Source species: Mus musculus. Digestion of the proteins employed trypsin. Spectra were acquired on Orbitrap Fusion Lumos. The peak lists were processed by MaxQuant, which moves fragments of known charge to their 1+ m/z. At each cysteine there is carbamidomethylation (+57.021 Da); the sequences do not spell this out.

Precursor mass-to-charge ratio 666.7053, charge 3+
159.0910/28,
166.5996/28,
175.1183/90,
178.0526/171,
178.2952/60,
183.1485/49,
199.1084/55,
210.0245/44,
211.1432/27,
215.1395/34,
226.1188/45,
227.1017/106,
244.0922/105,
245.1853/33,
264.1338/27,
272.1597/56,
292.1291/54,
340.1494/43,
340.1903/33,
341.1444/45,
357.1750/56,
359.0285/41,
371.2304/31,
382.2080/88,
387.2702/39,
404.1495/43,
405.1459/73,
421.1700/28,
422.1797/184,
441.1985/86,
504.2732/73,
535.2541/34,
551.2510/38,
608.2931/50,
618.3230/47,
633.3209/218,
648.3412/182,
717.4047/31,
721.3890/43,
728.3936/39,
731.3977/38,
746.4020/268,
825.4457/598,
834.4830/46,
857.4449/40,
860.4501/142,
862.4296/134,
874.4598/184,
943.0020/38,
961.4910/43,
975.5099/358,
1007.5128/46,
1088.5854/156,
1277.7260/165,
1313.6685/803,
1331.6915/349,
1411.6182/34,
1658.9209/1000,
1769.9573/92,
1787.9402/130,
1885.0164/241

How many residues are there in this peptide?
Residue count: 17.

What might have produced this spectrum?
LPEPQK(+27.99)PQVKPPEDIVR
Match confidence: 0.90
Other contenders: nothing close

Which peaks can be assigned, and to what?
{"1658.92": "y_14", "825.45": "y_7", "1885.02": "y_16", "1277.73": "y_11", "1787.94": "y_15", "1769.96": "y_15-18", "175.12": "y_1", "382.21": "internal PQK(+27.99)", "183.15": "a_2", "721.39": "b_6", "728.39": "y_6", "387.27": "y_3", "943.00": "y_16(2+)", "340.19": "b_3", "717.40": "y_12(2+)", "211.14": "b_2"}

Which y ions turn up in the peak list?
y1, y3, y6, y7, y11, y12, y14, y15 and y16.

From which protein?
Tight junction protein 1 (Tjp1, P39447), residues 1325 to 1341.

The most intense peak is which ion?
m/z 1658.9209 is assigned as y_14, that is, the last 14 residues (PQKPQVKPPEDIVR), charge 1+.

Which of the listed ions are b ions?
b2, b3 and b6.